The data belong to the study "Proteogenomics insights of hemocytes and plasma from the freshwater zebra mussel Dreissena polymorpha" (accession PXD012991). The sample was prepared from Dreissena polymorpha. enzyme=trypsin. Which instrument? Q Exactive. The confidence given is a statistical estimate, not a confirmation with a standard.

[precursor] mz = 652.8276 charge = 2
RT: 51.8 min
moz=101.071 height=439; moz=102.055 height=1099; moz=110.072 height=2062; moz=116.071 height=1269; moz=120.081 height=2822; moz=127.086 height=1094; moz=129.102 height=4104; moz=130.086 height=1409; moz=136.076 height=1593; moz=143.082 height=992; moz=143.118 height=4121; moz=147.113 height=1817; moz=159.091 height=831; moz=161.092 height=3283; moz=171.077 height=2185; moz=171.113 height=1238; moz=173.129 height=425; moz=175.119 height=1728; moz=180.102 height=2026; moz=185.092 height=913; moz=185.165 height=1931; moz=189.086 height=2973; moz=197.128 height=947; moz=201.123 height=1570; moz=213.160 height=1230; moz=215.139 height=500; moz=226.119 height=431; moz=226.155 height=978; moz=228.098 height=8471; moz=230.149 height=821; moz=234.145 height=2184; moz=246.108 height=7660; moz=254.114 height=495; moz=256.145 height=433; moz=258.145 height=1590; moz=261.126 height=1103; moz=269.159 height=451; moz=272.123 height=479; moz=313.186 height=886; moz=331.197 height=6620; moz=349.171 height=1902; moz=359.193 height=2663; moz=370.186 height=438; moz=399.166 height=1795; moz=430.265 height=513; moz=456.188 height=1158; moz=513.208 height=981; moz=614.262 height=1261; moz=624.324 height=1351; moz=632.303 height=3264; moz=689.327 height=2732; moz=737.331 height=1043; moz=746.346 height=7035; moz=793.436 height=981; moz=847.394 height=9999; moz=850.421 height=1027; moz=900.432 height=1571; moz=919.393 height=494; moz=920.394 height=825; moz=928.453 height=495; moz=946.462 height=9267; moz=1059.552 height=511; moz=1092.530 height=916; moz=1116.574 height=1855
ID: TSGIVTGGPWDSK (prob. 99%)
Formula: C57H89N15O20
Share of listed intensity explained: 73%
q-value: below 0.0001
Protein match: Cathepsin B-like cysteine proteinase (DPMN_021154, A0A9D4SAV5)
Stretches of unproven order: T1-S2, P9-W10
Peak annotations:
moz=101.071 height=439 id=unknown; moz=102.055 height=1099 id=unknown; moz=110.072 height=2062 id=unknown; moz=116.071 height=1269 id=unknown; moz=120.081 height=2822 id=unknown; moz=127.086 height=1094 id=unknown; moz=129.102 height=4104 id=y1-18; moz=130.086 height=1409 id=y1-17; moz=136.076 height=1593 id=unknown; moz=143.082 height=992 id=unknown; moz=143.118 height=4121 id=int. GI-28; moz=147.113 height=1817 id=y1; moz=159.091 height=831 id=Imm-W; moz=161.092 height=3283 id=a2; moz=171.077 height=2185 id=b2-18; moz=171.113 height=1238 id=int. GI; moz=173.129 height=425 id=int. VT-28; moz=175.119 height=1728 id=unknown; moz=180.102 height=2026 id=unknown; moz=185.092 height=913 id=unknown; moz=185.165 height=1931 id=int. IV-28; moz=189.086 height=2973 id=b2; moz=197.128 height=947 id=unknown; moz=201.123 height=1570 id=int. VT; moz=213.160 height=1230 id=int. IV; moz=215.139 height=500 id=unknown; moz=226.119 height=431 id=unknown; moz=226.155 height=978 id=unknown; moz=228.098 height=8471 id=b3-18; moz=230.149 height=821 id=unknown; moz=234.145 height=2184 id=y2; moz=246.108 height=7660 id=b3; moz=254.114 height=495 id=unknown; moz=256.145 height=433 id=unknown; moz=258.145 height=1590 id=int. SGI; moz=261.126 height=1103 id=unknown; moz=269.159 height=451 id=unknown; moz=272.123 height=479 id=unknown; moz=313.186 height=886 id=unknown; moz=331.197 height=6620 id=a4; moz=349.171 height=1902 id=y3; moz=359.193 height=2663 id=b4; moz=370.186 height=438 id=unknown; moz=399.166 height=1795 id=int. PWD; moz=430.265 height=513 id=unknown; moz=456.188 height=1158 id=int. GPWD; moz=513.208 height=981 id=unknown; moz=614.262 height=1261 id=unknown; moz=624.324 height=1351 id=unknown; moz=632.303 height=3264 id=y5; moz=689.327 height=2732 id=y6; moz=737.331 height=1043 id=unknown; moz=746.346 height=7035 id=y7; moz=793.436 height=981 id=unknown; moz=847.394 height=9999 id=y8; moz=850.421 height=1027 id=unknown; moz=900.432 height=1571 id=unknown; moz=919.393 height=494 id=unknown; moz=920.394 height=825 id=unknown; moz=928.453 height=495 id=y9-18; moz=946.462 height=9267 id=y9; moz=1059.552 height=511 id=y10; moz=1092.530 height=916 id=unknown; moz=1116.574 height=1855 id=y11